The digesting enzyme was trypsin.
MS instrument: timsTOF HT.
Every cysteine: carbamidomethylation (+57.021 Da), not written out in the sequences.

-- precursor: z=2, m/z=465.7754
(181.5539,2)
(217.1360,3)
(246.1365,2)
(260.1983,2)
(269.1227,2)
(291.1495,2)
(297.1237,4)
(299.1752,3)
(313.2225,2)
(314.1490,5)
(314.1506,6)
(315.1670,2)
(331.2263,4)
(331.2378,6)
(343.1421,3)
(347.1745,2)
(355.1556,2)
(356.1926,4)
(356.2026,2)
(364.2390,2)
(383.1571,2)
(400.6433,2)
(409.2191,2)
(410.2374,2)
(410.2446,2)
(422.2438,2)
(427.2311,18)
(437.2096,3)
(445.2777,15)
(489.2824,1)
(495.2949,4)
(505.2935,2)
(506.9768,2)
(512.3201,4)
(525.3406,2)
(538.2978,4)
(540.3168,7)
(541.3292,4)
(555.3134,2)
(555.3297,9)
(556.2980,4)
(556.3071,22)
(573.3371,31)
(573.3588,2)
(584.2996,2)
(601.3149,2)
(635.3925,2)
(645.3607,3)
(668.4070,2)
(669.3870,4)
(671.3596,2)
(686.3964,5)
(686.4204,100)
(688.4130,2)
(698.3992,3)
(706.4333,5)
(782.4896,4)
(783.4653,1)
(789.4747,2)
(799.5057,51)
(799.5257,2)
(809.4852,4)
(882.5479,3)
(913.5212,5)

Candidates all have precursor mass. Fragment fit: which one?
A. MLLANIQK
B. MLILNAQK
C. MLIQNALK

Option: C; peptide: MLIQNALK. The counts of b and y ions that match are 3 for A, 3 for B and 7 for C.

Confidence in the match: 99%
Labelled peaks: 686.42 (y(6)) | 799.51 (y(7)) | 573.34 (y(5)) | 556.31 (y(5)-NH3) | 427.23 (int. IQNA) | 445.28 (y(4)) | 331.24 (y(3)) | 314.15 (int. QNA) | 356.19 (int. IQN) | 217.14 (a(2)) | 313.22 (y(3)-H2O) | 671.36 (b(6)) | 260.20 (y(2))